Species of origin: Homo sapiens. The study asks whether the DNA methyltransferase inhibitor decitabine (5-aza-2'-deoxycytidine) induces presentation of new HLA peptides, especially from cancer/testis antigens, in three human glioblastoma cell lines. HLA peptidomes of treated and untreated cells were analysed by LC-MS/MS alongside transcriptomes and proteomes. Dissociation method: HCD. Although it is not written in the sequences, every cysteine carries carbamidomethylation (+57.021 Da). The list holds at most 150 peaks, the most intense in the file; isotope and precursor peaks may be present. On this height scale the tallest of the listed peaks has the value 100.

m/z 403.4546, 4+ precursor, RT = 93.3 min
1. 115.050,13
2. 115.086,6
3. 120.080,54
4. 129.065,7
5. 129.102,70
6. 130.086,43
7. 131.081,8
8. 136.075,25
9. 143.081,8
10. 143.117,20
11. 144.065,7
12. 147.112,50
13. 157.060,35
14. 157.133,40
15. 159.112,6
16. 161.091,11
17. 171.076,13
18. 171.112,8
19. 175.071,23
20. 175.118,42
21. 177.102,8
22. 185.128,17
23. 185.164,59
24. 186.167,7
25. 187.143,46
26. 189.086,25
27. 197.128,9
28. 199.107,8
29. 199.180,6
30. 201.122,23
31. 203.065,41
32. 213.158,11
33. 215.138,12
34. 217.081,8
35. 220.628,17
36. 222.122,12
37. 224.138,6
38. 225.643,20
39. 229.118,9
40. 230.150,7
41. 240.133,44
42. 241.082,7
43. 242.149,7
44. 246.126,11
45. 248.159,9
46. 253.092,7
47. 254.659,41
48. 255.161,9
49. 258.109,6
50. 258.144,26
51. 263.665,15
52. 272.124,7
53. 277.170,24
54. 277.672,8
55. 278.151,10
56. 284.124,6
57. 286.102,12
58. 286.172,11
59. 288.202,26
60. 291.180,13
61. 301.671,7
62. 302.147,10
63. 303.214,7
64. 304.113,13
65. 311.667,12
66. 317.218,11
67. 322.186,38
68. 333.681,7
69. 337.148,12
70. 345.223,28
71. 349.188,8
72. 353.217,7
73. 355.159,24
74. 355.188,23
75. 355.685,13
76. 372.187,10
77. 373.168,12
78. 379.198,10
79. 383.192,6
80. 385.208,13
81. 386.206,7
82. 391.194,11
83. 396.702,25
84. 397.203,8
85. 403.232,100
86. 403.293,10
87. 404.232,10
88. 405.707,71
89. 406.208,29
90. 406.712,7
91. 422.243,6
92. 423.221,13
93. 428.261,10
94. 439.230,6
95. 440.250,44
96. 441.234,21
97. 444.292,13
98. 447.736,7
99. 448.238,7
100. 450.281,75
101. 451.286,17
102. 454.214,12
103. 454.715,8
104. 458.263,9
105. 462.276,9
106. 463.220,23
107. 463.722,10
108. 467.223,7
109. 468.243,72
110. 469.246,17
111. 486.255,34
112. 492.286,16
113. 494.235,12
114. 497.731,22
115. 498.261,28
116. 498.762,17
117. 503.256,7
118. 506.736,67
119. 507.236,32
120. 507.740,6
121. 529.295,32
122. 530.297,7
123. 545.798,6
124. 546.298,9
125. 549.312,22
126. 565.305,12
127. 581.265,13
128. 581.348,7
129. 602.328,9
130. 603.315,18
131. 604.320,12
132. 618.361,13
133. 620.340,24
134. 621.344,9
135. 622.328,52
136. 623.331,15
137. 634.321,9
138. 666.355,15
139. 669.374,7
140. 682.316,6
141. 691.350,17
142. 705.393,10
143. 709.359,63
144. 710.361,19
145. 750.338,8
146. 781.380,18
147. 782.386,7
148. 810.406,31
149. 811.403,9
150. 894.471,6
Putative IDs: {"EKDIISDTSGDFRK": "near certain, 99%"}
Precursor mass error: -3.4 ppm
Backbone bonds with an ion: 12 of 13
Observed mass: 1609.789 Da
Peak identities:
120.080 → Imm-F
129.102 → y1-H2O
130.086 → y1-NH3
147.112 → y1
161.091 → internal TS-CO
171.076 → internal TS-H2O
175.071 → internal SD-CO
189.086 → internal TS
201.122 → internal IS
203.065 → internal SD
217.081 → internal DT
225.643 → y3^2+
229.118 → internal DI
230.150 → a2
240.133 → b2-H2O
258.144 → b2
286.102 → internal SDT-H2O
303.214 → y2
304.113 → internal SDT
311.667 → y5^2+
355.159 → b3-H2O
373.168 → b3
396.702 → y7-H2O^2+
397.203 → y7-H2O^2+ isotope
405.707 → y7^2+
406.208 → y7^2+ isotope
406.712 → y7^2+ 2nd isotope
450.281 → y3
451.286 → y3 isotope
454.214 → y8-H2O^2+
454.715 → y8-H2O^2+ isotope
463.220 → y8^2+
463.722 → y8^2+ isotope
468.243 → b4-H2O
469.246 → b4-H2O isotope
486.255 → b4
497.731 → y9-H2O^2+
506.736 → y9^2+
507.236 → y9^2+ isotope
507.740 → y9^2+ 2nd isotope
565.305 → y4
581.265 → b11^2+
622.328 → y5
623.331 → y5 isotope
691.350 → y6-H2O
709.359 → y6
710.361 → y6 isotope
810.406 → y7
811.403 → y7 isotope